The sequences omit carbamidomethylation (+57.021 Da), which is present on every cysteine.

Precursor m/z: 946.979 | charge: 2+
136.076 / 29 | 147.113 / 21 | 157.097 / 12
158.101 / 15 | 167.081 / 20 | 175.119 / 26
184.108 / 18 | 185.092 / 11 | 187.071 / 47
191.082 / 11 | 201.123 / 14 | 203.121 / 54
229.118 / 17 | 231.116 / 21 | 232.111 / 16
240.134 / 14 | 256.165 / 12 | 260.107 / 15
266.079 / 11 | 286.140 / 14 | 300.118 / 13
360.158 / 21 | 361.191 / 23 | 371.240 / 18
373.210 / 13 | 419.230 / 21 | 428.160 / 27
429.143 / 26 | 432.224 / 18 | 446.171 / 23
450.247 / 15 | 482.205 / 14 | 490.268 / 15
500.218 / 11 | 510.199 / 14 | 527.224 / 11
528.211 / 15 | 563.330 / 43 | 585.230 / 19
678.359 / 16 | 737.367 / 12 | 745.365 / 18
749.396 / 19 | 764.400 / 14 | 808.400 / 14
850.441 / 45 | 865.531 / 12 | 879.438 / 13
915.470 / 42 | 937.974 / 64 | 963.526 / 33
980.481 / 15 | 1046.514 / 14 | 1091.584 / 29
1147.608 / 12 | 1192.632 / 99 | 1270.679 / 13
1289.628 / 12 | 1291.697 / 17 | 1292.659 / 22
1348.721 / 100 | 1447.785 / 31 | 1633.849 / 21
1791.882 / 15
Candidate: QMGEVGVTQLTADLFQR
Est. probability: 99%
Molecular formula: C81H133N23O27S; Monoisotopic mass: 1891.9462 Da; Intensity explained: 57%; Cleavages seen: 13 of 16; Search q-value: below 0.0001; Source protein: JmjC domain-containing protein (NEMVEDRAFT_v1g248390, A7T0R8); Location: 296-312; Protein's organism: Nematostella vectensis; Precursor neutral mass: 1891.943 Da
Fragment ions:
y1 +R: 175.119
y3 +FQ: 450.247
y4 +L: 563.330
y5 +D: 678.359
y6 +A: 749.396
y7 +T: 850.441
y8 +L: 963.526
y9 +Q: 1091.584
y10 +T: 1192.632
y11 +V: 1291.697
y12 +G: 1348.721
y13 +V: 1447.785
y15 +GE: 1633.849
b2 +QM: 260.107
b4 +GE: 446.171
b4-18: 428.160
b4-17: 429.143
b5-18: 527.224
b5-17: 528.211
b6-17: 585.230
a2: 232.111
precursor-18^2+: 937.974
int(VG): 157.097
int(GE): 187.071
int(VT): 201.123
int(EV): 229.118
int(VGV): 256.165
int(GEV): 286.140

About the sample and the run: In terms of species, the sample is from Nematostella vectensis. The protease here was trypsin. Instrument and fragmentation method: Q Exactive, HCD.